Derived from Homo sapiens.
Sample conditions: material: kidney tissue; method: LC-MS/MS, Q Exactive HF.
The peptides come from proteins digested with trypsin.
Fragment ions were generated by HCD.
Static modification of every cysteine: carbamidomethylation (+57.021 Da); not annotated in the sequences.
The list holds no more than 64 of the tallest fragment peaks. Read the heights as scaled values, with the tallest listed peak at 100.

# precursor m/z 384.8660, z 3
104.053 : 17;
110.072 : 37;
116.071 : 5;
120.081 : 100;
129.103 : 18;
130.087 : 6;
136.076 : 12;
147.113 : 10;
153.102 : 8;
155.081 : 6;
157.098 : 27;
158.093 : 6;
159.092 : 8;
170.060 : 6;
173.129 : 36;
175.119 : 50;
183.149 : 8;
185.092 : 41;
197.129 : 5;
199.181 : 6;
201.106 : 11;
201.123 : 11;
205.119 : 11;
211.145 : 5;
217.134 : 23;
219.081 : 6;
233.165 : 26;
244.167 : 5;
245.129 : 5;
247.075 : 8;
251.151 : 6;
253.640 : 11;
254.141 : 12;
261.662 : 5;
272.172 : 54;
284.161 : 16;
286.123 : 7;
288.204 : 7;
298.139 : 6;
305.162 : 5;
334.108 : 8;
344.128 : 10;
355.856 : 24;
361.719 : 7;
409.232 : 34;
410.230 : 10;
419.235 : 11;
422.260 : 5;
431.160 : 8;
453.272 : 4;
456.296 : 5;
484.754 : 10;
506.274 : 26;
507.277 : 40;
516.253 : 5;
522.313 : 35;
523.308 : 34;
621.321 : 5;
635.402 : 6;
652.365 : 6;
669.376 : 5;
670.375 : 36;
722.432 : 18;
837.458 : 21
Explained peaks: y1 at 175.119; y2 at 272.172; y3 at 409.232; y3(2+) at 205.119; y4 at 522.313; y4(2+) at 261.662; y5 at 635.402; y6 at 722.432; y6(2+) at 361.719; y7 at 837.458; y7(2+) at 419.235; y8(2+) at 484.754; y9(3+) at 355.856; b2 at 185.092; b4 at 431.160; y1-NH3 at 158.093; y7-H2O(2+) at 410.230; a2 at 157.098; internal-MDS at 334.108; internal-PMD at 344.128; Imm-M at 104.053; Imm-H at 110.072
Best hit: SPMDSLLHPR
ID confidence: near certain
Modifications: none; Elemental formula: C49H81N15O15S; Theoretical neutral mass: 1151.5757 Da; Explained intensity: 44%; Cleavages seen: 9 of 9; Species: Homo sapiens; Residues whose order the peaks leave open: none